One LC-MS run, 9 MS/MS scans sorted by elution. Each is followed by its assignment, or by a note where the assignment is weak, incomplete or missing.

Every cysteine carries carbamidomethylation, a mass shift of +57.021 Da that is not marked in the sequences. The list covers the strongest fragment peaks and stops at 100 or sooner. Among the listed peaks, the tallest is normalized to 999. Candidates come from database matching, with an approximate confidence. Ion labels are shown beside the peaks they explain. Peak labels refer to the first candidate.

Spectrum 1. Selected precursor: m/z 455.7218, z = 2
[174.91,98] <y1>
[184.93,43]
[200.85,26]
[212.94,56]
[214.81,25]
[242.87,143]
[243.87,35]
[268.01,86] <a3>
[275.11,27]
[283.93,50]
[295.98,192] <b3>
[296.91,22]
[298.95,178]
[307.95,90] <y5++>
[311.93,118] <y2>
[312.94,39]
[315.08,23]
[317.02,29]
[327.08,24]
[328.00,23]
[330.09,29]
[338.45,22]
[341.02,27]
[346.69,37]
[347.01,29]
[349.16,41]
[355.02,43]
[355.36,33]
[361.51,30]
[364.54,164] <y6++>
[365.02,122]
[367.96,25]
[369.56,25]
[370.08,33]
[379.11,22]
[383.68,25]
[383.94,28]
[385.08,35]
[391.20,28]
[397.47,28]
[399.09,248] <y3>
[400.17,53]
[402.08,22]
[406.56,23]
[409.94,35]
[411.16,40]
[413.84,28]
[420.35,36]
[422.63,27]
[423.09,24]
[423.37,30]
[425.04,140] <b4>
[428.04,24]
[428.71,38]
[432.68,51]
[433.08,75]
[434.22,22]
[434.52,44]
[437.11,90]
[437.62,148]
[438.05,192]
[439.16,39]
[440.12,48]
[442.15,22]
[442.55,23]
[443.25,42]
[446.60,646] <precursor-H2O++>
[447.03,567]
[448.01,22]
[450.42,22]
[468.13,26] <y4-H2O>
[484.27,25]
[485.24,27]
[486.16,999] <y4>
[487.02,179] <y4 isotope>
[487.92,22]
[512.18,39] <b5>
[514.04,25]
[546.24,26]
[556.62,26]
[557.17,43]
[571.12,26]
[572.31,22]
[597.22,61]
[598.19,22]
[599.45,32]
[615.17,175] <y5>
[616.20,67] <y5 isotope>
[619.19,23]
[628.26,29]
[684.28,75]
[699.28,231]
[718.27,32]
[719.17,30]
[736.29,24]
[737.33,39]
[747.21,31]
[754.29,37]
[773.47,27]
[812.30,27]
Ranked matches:
  [-17.0265]-QALESSHR (highly likely, 95%)
Modifications: cyclisation to pyroglutamate on the N-terminus; Precursor mass error: -1.5 ppm; Precursor neutral mass: 909.429 Da; Order not shown by the fragments: Q1-A2

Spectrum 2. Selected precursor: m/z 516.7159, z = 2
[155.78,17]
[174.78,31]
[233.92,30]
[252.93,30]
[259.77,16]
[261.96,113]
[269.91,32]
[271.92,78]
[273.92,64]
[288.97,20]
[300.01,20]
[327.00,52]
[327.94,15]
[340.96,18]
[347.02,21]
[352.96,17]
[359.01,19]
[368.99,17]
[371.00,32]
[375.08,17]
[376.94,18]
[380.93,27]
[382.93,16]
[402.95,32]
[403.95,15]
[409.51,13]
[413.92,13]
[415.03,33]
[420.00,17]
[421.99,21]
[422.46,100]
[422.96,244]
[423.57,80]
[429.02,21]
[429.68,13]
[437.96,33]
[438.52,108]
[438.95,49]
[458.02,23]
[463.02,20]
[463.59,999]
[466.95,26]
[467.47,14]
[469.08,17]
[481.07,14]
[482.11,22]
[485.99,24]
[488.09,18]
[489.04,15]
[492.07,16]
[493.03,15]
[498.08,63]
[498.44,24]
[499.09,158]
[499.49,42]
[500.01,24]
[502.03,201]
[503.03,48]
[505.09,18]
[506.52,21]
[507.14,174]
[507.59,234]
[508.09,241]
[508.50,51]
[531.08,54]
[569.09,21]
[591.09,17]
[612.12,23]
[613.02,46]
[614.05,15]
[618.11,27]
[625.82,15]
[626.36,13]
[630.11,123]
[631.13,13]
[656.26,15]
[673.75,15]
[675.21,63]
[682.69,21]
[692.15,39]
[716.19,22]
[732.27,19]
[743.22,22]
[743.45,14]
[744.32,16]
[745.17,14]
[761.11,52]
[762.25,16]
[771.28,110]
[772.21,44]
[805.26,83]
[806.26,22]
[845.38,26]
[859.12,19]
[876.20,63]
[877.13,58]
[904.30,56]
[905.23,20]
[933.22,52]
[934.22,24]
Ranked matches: no peptide assigned
Precursor neutral mass: 1031.417 Da

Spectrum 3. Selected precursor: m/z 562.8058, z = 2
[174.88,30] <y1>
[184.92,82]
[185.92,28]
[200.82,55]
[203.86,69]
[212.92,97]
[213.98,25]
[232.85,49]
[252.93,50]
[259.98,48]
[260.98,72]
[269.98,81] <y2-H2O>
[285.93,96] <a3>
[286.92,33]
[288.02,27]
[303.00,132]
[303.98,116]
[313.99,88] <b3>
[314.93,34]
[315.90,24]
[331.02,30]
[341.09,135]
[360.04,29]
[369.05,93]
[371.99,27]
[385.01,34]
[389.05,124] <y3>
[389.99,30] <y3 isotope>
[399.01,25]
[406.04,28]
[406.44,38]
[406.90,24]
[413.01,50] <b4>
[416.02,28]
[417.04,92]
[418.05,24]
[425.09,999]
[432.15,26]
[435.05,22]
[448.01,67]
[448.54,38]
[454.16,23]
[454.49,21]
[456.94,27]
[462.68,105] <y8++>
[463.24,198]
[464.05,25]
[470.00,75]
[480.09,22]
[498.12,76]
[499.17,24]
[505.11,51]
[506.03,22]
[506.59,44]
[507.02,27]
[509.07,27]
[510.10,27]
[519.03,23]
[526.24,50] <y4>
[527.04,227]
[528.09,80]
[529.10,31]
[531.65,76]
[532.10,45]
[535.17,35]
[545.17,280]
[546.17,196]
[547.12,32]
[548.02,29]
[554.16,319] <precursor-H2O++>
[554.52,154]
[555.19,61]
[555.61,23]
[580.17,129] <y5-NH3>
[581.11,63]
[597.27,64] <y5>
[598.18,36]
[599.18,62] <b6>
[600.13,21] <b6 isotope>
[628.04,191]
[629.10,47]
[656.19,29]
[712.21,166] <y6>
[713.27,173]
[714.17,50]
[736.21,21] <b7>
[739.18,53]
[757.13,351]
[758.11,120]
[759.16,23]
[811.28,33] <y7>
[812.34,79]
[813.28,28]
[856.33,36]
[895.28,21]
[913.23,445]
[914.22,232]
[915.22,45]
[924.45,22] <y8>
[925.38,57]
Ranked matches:
  AELVDAHTIR (almost certain, 98%)
Modifications: none; Precursor mass error: -1.4 ppm; Precursor neutral mass: 1123.597 Da; Order not shown by the fragments: A1-E2, T8-I9

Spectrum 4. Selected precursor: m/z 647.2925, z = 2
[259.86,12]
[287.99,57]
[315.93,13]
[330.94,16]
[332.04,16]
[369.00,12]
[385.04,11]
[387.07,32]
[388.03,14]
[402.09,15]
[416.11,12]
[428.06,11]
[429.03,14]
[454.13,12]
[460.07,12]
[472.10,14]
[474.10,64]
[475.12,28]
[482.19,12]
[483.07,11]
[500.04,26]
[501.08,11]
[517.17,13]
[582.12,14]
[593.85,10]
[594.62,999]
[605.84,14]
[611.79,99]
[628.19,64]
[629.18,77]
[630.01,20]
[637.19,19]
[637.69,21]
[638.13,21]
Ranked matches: none found
Precursor neutral mass: 1292.570 Da

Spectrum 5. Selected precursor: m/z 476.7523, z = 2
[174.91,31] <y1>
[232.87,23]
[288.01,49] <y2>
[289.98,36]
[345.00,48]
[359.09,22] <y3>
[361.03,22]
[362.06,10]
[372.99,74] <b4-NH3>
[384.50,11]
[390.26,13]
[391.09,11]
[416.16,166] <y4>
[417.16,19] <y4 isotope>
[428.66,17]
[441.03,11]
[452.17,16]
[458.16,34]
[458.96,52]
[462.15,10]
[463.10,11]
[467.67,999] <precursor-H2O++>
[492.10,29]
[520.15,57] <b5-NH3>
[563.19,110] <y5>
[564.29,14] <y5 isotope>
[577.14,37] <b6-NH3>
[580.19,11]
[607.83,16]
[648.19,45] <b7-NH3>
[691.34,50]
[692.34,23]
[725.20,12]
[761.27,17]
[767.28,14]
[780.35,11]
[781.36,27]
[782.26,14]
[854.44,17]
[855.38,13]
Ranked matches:
  QGGFFGAIR (highly likely, 90%)
Modifications: none; Precursor mass error: -2.7 ppm; Precursor neutral mass: 951.490 Da; Order not shown by the fragments: Q1-F4

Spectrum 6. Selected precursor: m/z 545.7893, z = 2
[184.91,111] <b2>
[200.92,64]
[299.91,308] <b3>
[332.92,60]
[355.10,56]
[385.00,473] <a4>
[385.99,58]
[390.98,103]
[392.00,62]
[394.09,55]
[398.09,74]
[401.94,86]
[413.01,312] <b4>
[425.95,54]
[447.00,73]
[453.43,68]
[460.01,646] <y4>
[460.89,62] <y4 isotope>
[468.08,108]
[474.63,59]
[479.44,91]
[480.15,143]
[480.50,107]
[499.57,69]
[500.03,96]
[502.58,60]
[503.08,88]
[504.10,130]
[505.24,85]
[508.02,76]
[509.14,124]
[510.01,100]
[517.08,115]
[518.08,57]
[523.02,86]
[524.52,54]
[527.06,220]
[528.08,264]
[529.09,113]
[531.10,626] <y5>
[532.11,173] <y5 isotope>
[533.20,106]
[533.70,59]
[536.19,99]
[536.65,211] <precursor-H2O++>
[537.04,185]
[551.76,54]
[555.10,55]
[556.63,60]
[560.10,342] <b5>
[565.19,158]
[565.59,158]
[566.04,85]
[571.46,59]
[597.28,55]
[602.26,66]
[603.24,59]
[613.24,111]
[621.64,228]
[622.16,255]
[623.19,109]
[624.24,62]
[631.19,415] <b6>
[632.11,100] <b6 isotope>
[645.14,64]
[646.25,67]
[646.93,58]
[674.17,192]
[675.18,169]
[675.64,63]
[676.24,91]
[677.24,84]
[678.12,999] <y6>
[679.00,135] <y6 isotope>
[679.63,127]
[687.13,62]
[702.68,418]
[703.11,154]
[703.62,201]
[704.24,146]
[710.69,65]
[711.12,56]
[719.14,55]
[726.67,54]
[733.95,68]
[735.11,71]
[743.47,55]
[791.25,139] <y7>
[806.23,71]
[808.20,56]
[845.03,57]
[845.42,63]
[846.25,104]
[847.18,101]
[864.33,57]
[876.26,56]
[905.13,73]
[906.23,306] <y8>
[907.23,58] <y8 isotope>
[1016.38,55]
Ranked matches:
  LADIFAPMGR (about even, 50%)
  something else (about even, 50%)
Precursor neutral mass: 1089.564 Da

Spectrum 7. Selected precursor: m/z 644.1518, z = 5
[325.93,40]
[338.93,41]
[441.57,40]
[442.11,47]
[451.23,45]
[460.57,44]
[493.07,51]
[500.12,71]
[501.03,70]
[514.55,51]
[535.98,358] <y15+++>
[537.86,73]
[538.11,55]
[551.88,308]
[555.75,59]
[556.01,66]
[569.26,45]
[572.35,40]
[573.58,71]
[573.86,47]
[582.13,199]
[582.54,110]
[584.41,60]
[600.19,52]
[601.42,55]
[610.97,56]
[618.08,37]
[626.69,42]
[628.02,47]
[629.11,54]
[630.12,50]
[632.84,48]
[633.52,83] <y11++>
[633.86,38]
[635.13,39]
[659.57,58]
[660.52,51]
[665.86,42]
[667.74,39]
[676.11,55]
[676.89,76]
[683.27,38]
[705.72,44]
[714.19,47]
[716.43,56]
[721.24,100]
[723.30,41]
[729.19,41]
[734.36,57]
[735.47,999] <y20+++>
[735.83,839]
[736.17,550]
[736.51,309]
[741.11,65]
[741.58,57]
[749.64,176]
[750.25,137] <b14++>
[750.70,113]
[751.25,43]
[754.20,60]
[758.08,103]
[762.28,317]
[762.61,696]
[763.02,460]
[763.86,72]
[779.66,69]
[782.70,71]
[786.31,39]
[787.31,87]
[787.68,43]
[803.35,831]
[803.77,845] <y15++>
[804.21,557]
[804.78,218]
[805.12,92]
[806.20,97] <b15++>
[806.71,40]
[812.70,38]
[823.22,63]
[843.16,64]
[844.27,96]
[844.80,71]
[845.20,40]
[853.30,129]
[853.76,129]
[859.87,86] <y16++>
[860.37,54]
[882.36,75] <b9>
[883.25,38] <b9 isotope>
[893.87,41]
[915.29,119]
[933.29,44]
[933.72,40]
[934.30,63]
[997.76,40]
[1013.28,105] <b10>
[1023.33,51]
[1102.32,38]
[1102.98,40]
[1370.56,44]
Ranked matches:
  AVDVKPGNTMPLQFIPVGSIIHNVEMKPGK (about even, 45%)
  something else (about even, 55%)
Precursor neutral mass: 3215.723 Da

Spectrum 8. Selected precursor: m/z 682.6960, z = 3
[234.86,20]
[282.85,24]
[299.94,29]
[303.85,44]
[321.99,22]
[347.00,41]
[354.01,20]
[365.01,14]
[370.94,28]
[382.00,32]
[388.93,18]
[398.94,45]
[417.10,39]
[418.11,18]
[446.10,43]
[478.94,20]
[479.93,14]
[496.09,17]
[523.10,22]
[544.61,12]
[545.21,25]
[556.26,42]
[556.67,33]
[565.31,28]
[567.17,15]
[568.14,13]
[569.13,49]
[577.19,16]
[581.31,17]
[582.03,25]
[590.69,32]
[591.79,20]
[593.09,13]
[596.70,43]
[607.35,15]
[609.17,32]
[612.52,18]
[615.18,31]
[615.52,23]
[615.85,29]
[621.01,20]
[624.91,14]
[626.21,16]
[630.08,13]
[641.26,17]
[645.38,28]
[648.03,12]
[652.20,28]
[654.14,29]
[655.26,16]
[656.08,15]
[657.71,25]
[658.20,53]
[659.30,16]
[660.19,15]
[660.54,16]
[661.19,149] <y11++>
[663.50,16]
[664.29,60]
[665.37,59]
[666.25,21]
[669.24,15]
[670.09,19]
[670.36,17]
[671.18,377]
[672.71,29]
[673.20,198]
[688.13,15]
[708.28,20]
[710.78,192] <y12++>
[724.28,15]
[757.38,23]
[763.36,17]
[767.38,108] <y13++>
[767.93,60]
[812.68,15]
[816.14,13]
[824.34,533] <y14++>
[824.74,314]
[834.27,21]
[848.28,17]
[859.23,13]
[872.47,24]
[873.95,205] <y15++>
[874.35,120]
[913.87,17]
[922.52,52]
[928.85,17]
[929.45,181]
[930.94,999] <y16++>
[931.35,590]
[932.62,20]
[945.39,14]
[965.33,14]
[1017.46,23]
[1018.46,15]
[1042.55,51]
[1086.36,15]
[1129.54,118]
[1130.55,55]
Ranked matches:
  GQNVNLVEFSVSHYLLAR (almost certain, 98%)
Modifications: none; Precursor mass error: -1.6 ppm; Precursor neutral mass: 2045.066 Da; Order not shown by the fragments: G1-Q2, E8-R18

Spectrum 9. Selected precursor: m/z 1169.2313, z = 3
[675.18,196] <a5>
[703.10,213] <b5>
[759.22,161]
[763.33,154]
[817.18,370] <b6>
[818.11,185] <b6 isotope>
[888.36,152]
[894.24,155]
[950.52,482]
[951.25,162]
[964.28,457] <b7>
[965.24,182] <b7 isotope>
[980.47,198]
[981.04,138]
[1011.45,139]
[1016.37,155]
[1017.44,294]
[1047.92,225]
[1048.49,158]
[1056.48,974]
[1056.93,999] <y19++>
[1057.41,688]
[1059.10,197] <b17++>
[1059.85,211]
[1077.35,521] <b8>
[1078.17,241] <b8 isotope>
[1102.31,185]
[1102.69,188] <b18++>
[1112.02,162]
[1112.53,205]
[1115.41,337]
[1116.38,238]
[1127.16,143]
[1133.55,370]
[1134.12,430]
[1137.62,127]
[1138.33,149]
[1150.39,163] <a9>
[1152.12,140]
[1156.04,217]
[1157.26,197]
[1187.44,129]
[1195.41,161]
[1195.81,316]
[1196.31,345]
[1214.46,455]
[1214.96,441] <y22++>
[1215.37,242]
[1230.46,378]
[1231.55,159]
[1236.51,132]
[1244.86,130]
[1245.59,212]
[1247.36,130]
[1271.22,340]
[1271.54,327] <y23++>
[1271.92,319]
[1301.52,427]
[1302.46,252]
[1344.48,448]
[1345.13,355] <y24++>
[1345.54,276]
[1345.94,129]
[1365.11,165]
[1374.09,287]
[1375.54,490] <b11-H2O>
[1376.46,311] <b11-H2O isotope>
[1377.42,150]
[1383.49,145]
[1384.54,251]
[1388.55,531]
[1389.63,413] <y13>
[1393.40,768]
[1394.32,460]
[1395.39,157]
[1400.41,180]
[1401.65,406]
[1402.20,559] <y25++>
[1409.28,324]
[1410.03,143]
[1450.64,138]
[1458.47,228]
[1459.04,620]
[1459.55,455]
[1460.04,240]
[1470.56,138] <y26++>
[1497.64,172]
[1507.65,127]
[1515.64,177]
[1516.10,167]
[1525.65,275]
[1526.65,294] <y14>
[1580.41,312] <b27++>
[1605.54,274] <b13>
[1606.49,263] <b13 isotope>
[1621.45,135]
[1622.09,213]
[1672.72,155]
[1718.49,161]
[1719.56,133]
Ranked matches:
  [-17.0265]-QYYQHNFLTSQPDLNFHSSEVQDAVLNTVK (highly likely, 90%)
Modifications: cyclisation to pyroglutamate on the N-terminus; Precursor mass error: +3.8 ppm; Precursor neutral mass: 3504.672 Da; Order not shown by the fragments: Q1-Q4, T9-Q11, P12-D13, L14-F16, S19-N27, T28-K30

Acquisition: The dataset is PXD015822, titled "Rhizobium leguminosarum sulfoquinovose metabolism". The sample originates from Rhizobium cf. leguminosarum. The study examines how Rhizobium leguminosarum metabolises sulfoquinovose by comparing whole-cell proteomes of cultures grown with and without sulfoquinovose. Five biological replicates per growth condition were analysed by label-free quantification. Experimental condition: material: whole cell lysate; treatment: sulfoquinovose. Protease: trypsin. The mass spectrometer used was LTQ Orbitrap Elite, with CID as the fragmentation method. Fragment tolerance: 0.5 m/z.